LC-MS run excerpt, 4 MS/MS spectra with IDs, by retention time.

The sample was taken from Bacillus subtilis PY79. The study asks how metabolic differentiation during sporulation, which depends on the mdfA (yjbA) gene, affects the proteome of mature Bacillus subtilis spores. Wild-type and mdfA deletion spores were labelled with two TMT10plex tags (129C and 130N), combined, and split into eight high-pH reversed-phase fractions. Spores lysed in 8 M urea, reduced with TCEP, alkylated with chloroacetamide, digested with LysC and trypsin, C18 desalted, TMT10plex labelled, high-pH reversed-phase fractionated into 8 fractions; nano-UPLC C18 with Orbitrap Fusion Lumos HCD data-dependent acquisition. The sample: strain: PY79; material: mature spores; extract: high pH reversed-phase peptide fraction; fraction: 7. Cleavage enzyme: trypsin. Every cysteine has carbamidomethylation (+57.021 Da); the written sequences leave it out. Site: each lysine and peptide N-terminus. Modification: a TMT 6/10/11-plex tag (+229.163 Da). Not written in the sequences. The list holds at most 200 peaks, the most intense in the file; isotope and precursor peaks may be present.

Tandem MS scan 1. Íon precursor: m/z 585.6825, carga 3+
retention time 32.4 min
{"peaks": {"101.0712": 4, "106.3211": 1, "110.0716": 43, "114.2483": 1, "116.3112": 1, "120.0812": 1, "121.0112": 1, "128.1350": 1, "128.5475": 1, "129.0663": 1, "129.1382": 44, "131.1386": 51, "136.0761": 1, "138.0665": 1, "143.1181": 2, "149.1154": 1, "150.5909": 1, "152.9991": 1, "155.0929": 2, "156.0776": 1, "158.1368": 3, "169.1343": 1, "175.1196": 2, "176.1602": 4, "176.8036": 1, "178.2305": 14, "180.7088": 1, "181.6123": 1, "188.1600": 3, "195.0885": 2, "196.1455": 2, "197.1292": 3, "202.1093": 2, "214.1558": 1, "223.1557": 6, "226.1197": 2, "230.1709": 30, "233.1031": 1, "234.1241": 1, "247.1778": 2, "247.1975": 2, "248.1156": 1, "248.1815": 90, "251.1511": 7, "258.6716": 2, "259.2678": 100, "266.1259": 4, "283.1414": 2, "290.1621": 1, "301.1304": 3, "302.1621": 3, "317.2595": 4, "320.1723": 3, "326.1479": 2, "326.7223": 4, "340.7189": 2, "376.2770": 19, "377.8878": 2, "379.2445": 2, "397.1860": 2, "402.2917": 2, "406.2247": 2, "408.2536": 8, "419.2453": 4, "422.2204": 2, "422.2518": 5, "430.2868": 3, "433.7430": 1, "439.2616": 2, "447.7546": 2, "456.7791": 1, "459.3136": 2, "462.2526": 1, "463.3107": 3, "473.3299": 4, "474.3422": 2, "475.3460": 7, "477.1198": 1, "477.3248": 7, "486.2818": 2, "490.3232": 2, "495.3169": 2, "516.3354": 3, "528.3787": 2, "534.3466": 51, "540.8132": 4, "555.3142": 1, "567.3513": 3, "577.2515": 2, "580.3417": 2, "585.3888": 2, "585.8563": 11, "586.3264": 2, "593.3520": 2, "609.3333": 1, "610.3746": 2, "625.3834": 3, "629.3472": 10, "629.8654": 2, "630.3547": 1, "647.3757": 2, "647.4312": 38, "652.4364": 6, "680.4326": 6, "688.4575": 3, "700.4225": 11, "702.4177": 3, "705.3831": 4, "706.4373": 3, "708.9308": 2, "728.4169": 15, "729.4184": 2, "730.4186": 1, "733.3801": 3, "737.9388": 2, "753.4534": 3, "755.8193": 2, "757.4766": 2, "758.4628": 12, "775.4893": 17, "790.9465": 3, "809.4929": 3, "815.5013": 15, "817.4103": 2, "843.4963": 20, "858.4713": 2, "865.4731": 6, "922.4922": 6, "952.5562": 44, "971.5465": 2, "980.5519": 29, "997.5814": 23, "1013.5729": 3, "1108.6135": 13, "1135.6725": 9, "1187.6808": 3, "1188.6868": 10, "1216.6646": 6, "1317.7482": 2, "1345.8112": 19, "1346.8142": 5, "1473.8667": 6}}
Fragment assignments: y1 +K = 376.28, y2 +T = 477.32, y3 +G = 534.35, y4 +I = 647.43, y5 +Q = 775.49, y6++ +H = 456.78, y8 +IY = 1188.69, b3 +HLS = 567.35, b4 +I = 680.43, b4++ = 340.72, b5 +Y = 843.50, b5++ = 422.25, b6 +H = 980.55, b7 +Q = 1108.61, y2-H2O = 459.31, y3-H2O = 516.34, y3-H2O++ = 258.67, y5-H2O = 757.48, y5-NH3 = 758.46, y5-H2O++ = 379.24, a4 = 652.44, a5 = 815.50, a6 = 952.56, imm(Q) = 101.07, imm(H) = 110.07, imm(Y) = 136.08, intact tag = 230.17, reporter ion = 128.14, reporter ion = 129.14, reporter ion = 131.14
Shortlist:
1) HLSIYHQIGTK | 99%
Elemental formula: C75[13C]8H133N19[15N]2O20
Monoisotopic mass: 1754.0245 Da
Error: +0.7 ppm
Protein match: Uncharacterized protein YjcH (yjcH, O31630)
Neutral mass: 1754.026 Da
Order taken from the database: H1-S3

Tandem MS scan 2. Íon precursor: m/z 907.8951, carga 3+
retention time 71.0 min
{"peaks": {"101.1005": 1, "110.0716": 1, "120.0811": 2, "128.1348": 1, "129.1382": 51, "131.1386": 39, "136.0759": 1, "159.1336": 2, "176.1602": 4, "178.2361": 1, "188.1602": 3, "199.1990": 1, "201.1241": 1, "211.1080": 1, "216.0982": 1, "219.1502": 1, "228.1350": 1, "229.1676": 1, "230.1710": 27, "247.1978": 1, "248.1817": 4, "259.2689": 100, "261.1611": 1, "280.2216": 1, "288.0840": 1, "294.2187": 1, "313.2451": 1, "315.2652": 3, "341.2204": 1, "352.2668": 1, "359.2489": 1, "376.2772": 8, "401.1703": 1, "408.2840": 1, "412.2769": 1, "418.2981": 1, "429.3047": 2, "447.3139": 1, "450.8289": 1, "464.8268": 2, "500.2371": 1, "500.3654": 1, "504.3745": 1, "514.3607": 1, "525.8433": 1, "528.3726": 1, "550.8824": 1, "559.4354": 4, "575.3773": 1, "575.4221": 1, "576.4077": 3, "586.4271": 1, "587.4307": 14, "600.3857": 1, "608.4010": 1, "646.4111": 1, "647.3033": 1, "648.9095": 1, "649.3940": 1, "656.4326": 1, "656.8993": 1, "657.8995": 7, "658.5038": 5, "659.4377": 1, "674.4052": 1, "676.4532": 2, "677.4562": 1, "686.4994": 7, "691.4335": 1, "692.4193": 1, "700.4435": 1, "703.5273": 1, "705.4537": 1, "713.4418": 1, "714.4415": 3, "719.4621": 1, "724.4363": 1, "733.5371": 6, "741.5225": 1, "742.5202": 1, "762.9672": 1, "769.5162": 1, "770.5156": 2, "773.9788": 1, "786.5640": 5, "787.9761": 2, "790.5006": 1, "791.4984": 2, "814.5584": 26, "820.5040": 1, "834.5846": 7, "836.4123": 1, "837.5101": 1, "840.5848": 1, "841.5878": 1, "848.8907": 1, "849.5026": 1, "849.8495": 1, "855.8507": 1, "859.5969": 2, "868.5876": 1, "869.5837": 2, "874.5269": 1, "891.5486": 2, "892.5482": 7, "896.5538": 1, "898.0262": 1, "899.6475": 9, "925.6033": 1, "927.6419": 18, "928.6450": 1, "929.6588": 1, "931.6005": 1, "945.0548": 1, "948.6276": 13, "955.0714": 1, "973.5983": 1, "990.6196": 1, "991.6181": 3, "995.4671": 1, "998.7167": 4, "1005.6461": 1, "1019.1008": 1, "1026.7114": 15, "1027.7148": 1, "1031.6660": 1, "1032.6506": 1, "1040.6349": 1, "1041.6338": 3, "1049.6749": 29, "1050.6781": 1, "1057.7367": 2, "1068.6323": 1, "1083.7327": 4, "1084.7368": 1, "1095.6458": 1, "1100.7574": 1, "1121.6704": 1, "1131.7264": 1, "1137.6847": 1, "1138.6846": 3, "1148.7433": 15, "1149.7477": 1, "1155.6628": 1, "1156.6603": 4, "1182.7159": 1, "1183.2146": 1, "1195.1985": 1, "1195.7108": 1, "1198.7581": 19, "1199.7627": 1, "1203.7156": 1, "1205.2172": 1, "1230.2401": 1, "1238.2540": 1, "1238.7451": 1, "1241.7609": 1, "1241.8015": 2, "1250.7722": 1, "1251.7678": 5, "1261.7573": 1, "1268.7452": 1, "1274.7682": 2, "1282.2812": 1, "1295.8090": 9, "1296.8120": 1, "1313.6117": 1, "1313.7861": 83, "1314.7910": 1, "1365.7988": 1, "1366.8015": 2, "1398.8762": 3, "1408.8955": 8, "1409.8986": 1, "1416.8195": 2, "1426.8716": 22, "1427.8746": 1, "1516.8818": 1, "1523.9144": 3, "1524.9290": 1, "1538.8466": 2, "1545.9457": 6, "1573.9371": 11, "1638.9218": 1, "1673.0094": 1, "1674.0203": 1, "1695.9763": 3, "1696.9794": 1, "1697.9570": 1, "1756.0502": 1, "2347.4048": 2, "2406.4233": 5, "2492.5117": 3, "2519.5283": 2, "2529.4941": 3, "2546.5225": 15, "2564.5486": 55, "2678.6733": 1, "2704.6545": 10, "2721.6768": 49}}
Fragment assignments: y1 +K = 376.28, y2 +K = 733.54, y3 +T = 834.58, y4 +N = 948.63, y5 +T = 1049.67, y6 +V = 1148.74, y7 +F = 1295.81, y8 +L = 1408.90, y9 +D = 1523.91, y11 +GD = 1695.98, y12++ +V = 898.03, b1 +K = 587.43, b1++ = 294.22, b2 +V = 686.50, b3 +Q = 814.56, b4 +L = 927.64, b5 +V = 1026.71, b6 +G = 1083.73, b7 +D = 1198.76, b8 +D = 1313.79, b9 +L = 1426.87, b10 +F = 1573.94, b11 +V = 1673.01, y1-NH3 = 359.25, y4-NH3 = 931.60, y5-H2O = 1031.67, y5-NH3 = 1032.65, y6-NH3 = 1131.73, b12-H2O = 1756.05, a1 = 559.44, a2 = 658.50, a3 = 786.56, a4 = 899.65, a5 = 998.72, a9 = 1398.88, a10 = 1545.95, precursor = 2721.68, VT internal = 201.12, TN internal = 216.10, VQ internal = 228.14, LF internal = 261.16, GDD internal = 288.08, VQL internal = 341.22, GDDL internal = 401.17, TNTK internal = 674.41, imm(F) = 120.08, intact tag = 230.17, reporter ion = 128.13, reporter ion = 129.14, reporter ion = 131.14, b4 isotope = 928.65, b5 isotope = 1027.71, y5 isotope = 1050.68, b6 isotope = 1084.74, y6 isotope = 1149.75, b7 isotope = 1199.76, y7 isotope = 1296.81, b8 isotope = 1314.79, y8 isotope = 1409.90, b9 isotope = 1427.87, y9 isotope = 1524.93, b11 isotope = 1674.02, y11 isotope = 1696.98
Shortlist:
1) KVQLVGDDLFVTNTKK | 99%
Elemental formula: C113[13C]16H217N25[15N]4O33
Monoisotopic mass: 2720.6612 Da
Error: +0.8 ppm
Protein match: Enolase (eno, P37869)
Neutral mass: 2720.663 Da
Order taken from the database: none

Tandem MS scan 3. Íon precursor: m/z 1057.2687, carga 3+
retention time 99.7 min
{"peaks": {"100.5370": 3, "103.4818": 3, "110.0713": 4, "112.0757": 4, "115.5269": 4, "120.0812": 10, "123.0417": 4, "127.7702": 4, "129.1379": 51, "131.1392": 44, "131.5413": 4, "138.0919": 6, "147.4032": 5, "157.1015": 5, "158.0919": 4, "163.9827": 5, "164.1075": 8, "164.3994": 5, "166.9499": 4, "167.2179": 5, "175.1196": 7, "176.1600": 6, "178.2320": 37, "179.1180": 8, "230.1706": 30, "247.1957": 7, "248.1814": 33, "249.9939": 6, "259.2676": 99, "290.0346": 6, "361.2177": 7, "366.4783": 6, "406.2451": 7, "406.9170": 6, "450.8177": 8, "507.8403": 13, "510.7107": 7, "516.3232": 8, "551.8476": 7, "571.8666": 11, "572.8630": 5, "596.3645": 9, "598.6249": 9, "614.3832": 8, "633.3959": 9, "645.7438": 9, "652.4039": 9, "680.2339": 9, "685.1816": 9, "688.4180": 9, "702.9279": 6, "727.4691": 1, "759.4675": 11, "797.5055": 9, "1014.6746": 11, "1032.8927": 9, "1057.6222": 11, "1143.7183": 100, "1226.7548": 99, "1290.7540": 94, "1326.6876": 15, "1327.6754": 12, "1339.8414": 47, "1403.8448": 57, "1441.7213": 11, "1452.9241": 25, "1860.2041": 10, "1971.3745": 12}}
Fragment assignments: y1 +R = 175.12, y11 = 1326.69, y12 +D = 1441.72, b4++ = 450.82, b5 +N = 1014.67, b5++ = 507.84, b6 +E = 1143.72, b7 +M[+15.9949] = 1290.75, b8 +I = 1403.84, y1-NH3 = 158.09, b7-CH4SO = 1226.75, b8-CH4SO = 1339.84, b9-CH4SO = 1452.92, imm(F) = 120.08, intact tag = 230.17, reporter ion = 129.14, reporter ion = 131.14
Shortlist:
1) TKLVNEM[+15.9949]ILVLDFGSQYNQLITR | 90%
Elemental formula: C137[13C]8H239N33[15N]2O41S
Monoisotopic mass: 3168.7623 Da
Error: +6.9 ppm
Protein match: GMP synthase [glutamine-hydrolyzing] (guaA, P29727)
Neutral mass: 3168.784 Da
Order taken from the database: T1-V4, L9-L11, F13-T22

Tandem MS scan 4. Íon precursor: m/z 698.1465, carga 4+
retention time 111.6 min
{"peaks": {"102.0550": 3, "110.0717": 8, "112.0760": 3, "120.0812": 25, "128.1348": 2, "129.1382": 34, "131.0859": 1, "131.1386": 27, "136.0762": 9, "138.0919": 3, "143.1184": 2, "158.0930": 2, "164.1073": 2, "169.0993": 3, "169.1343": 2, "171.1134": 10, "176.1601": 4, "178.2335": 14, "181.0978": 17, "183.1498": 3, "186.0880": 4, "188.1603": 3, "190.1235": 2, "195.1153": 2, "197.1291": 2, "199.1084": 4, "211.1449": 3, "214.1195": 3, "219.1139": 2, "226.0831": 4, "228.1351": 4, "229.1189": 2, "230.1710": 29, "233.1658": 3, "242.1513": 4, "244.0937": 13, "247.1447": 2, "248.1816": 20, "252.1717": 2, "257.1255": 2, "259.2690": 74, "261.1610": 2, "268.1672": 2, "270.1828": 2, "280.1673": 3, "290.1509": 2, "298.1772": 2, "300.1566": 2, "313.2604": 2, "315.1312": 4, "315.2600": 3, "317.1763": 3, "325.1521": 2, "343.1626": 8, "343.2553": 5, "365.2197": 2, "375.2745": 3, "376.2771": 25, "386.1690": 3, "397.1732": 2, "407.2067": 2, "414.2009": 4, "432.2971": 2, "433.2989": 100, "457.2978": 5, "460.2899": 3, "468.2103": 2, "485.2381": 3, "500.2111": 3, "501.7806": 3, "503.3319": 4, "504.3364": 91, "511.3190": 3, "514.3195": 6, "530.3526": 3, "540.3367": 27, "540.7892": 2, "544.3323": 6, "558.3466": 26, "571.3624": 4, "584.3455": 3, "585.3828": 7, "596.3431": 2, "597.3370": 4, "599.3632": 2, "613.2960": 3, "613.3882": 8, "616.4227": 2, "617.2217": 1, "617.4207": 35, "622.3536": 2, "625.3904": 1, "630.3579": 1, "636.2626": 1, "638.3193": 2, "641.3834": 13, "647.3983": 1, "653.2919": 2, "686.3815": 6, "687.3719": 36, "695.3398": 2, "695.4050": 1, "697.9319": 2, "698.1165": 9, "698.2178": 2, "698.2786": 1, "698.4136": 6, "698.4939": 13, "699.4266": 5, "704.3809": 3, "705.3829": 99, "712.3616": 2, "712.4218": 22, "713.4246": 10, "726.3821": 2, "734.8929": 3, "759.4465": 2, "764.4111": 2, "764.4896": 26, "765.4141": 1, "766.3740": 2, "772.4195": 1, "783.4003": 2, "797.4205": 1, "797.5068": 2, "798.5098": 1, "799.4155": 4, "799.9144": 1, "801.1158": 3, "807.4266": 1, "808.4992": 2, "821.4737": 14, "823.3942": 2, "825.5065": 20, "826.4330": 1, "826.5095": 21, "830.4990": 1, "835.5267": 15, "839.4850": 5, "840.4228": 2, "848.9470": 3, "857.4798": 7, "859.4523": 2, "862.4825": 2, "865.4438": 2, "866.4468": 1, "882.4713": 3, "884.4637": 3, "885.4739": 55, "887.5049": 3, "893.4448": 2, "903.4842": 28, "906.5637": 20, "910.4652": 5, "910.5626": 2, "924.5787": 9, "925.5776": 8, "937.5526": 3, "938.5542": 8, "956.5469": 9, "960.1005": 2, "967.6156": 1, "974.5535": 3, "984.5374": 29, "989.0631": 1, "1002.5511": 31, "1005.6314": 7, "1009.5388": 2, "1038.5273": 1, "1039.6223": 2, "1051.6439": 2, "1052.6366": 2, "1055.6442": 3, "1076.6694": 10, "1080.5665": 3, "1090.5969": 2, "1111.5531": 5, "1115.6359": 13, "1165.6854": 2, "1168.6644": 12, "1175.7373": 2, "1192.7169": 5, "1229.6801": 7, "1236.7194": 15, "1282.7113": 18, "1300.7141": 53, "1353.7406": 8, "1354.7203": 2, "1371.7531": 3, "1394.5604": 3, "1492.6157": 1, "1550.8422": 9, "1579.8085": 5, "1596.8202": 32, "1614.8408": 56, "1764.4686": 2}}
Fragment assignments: y1 +K = 376.28, y2 +G = 433.30, y3 +A = 504.34, y4 +L = 617.42, y5 +F = 764.49, y6 +A = 835.53, y7 +A = 906.56, y8 +V = 1005.63, y9 +A = 1076.67, y10 +V = 1175.74, b1 +I = 343.26, b3 +GG = 457.30, b4 +T = 558.35, b5 +M[+15.9949] = 705.38, b7 +PT = 903.48, b8 +V = 1002.55, b9 +L = 1115.64, b10 +N = 1229.68, b11 +A = 1300.71, b12 +A = 1371.75, b14 +NE = 1614.84, b4-H2O = 540.34, b5-CH4SO = 641.38, b5-H2O = 687.37, b7-CH4SO = 839.49, b7-H2O = 885.47, b8-CH4SO = 938.55, b8-H2O = 984.54, b9-CH4SO = 1051.64, b10-CH4SO = 1165.69, b11-CH4SO = 1236.72, b11-H2O = 1282.71, b12-H2O = 1353.74, b12-NH3 = 1354.72, b14-CH4SO = 1550.84, b14-H2O = 1596.82, a1 = 315.26, a4 = 530.35, a8 = 974.55, VA-CO internal = 143.12, NA-CO internal = 158.09, VA internal = 171.11, PT-H2O internal = 181.10, NA internal = 186.09, PT internal = 199.11, AF internal = 219.11, NE-H2O internal = 226.08, LN internal = 228.14, EV internal = 229.12, FL-CO internal = 233.17, AVA internal = 242.15, NE internal = 244.09, NAA internal = 257.13, FL internal = 261.16, VAV internal = 270.18, PTV-H2O internal = 280.17, AAF internal = 290.15, PTV internal = 298.18, EVA internal = 300.16, ANE internal = 315.13, NEV-H2O internal = 325.15, NEV internal = 343.16, AANE internal = 386.17, ANEV internal = 414.20, PTVLNA internal = 596.34, imm(E) = 102.06, imm(F) = 120.08, intact tag = 230.17, reporter ion = 128.13, reporter ion = 129.14, reporter ion = 131.14
Shortlist:
1) IGGTM[+15.9949]PTVLNAANEVAVAAFLAGK | 99%
Elemental formula: C119[13C]8H211N29[15N]2O36S
Monoisotopic mass: 2788.5563 Da
Error: +0.2 ppm
Protein match: 1-deoxy-D-xylulose 5-phosphate reductoisomerase (dxr, O31753)
Neutral mass: 2788.557 Da
Order taken from the database: P6-T7, N13-E14